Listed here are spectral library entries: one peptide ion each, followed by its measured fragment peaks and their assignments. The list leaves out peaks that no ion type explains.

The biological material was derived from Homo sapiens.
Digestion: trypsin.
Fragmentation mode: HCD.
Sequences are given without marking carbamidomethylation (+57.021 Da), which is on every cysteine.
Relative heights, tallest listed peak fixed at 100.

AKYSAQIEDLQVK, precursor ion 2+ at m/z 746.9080
129.103(100) [y1-H2O]
130.087(5) [y1-NH3]
136.076(11) [immonium Y]
147.113(15) [y1]
183.113(4) [b2-NH3]
200.140(40) [b2]
246.182(14) [y2]
345.190(13) [b3-H2O]
363.202(20) [b3]
487.323(17) [y4]
602.349(6) [y5]
731.392(20) [y6]
844.473(15) [y7]
955.513(4) [y8-NH3]
972.530(6) [y8]
1006.479(12) [b9]
1043.566(14) [y9]
1130.619(28) [y10]
1293.680(34) [y11]
Match probability: 99%

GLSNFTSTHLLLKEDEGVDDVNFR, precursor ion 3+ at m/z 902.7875
201.124(8) [int. LS]
202.083(15) [int. SN]
240.136(10) [b3-H2O]
242.186(8) [int. LK]
251.150(12) [int. HL]
258.145(12) [b3]
354.179(13) [b4-H2O]
436.230(12) [y3]
501.247(8) [b5-H2O]
502.231(14) [b5-NH3]
519.257(9) [b5]
535.300(83) [y4]
650.329(55) [y5]
711.833(52) [y12++]
765.358(74) [y6]
768.376(12) [y13++]
771.415(13) [b14++]
824.909(17) [y14++]
828.935(29) [b15++]
846.086(47) [y22+++]
847.409(11) [y7-NH3]
864.426(15) [y7]
897.118(59) [p-NH3+++]
921.442(99) [y8]
949.986(16) [y16++]
950.489(32) [y16++ isotope]
1000.516(15) [y17++]
1044.024(49) [y18++]
1050.482(60) [y9]
1086.544(13) [b20++]
1094.551(100) [y19++]
1159.591(23) [y20-NH3++]
1165.508(90) [y10]
1168.086(39) [y20++]
1171.608(29) [b11]
1268.626(71) [y22++]
1284.692(32) [b12]
1294.542(78) [y11]
1422.648(49) [y12]
1535.736(41) [y13]
1648.812(25) [y14]
Match probability: 99%

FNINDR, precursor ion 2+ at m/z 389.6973
120.081(100) [immonium F]
175.119(11) [y1]
200.140(2) [int. NI-CO]
228.135(1) [int. NI]
234.124(7) [a2]
245.093(13) [b2-NH3]
259.141(1) [y4++]
262.119(41) [b2]
273.120(1) [y2-NH3]
290.147(10) [y2]
375.203(2) [b3]
381.184(11) [p-NH3++]
387.163(3) [y3-NH3]
404.190(39) [y3]
472.220(1) [b4-NH3]
500.249(1) [y4-NH3]
517.274(71) [y4]
614.291(23) [y5-NH3]
631.318(44) [y5]
Match probability: 99%

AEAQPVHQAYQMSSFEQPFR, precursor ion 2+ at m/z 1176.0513
173.092(9) [a2]
175.120(8) [y1]
200.103(10) [int. AQ]
201.087(44) [b2]
266.125(10) [int. HQ]
272.124(11) [b3]
400.184(26) [b4]
402.214(9) [y3-NH3]
419.240(45) [y3]
462.246(9) [int. QPVH]
497.238(10) [b5]
533.285(9) [int. PVHQA]
547.302(40) [y4]
596.301(21) [b6]
676.347(8) [y5]
705.369(10) [a7]
733.361(48) [b7]
823.406(8) [y6]
861.428(47) [b8]
878.399(33) [y14++]
878.903(53) [y14++ isotope]
910.441(19) [y7]
932.466(20) [b9]
976.466(68) [y16++]
976.961(100) [y16++ isotope]
997.475(38) [y8]
1031.984(25) [y17-NH3++]
1076.010(31) [y18++]
1095.529(11) [b10]
1128.513(27) [y9]
1167.542(51) [p-NH3++]
1256.571(32) [y10]
1419.639(44) [y11]
1490.672(88) [y12]
1601.694(7) [y13-NH3]
1618.751(70) [y13]
1755.782(67) [y14]
1804.798(9) [b16]
1933.877(10) [y16-H2O]
1951.909(37) [y16]
Match probability: 99%

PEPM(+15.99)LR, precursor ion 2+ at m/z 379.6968
175.119(9) [y1]
199.108(73) [a2]
209.092(2) [b2-H2O]
227.103(31) [b2]
234.650(8) [y4-CH4SO++]
245.098(2) [int. PM(+15.99)]
266.650(18) [y4++]
288.203(4) [y2]
347.697(4) [p-CH4SO++]
371.241(9) [y3-CH4SO]
435.239(2) [y3]
468.295(89) [y4-CH4SO]
532.293(100) [y4]
597.337(10) [y5-CH4SO]
661.337(15) [y5]
Match probability: 99%